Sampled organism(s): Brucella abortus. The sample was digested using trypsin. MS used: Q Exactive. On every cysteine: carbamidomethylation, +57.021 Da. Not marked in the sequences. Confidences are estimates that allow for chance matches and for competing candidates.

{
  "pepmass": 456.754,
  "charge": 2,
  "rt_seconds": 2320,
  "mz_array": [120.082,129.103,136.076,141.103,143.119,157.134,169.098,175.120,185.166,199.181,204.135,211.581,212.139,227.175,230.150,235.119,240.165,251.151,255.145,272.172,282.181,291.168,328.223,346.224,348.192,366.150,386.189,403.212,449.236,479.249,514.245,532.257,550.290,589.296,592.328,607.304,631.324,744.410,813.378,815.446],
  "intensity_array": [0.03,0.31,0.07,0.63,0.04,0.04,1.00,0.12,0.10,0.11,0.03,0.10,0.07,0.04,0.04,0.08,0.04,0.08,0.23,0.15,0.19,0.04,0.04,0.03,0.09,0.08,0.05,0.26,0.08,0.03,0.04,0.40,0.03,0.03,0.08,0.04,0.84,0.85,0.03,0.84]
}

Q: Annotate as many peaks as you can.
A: 175.12 [y1 +R] | 272.17 [y2 +P] | 403.21 [y3 +M] | 532.26 [y4 +E] | 631.32 [y5 +V] | 744.41 [y6 +I] | 815.45 [y7 +A] | 169.10 [b2 +PA] | 282.18 [b3 +I] | 255.15 [y2-17] | 386.19 [y3-17] | 514.25 [y4-18] | 141.10 [a2]

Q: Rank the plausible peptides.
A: PAIVEMPR
P(correct): 0.99
Other contenders: none in contention

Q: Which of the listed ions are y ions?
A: y1, y2, y3, y4, y5, y6 and y7.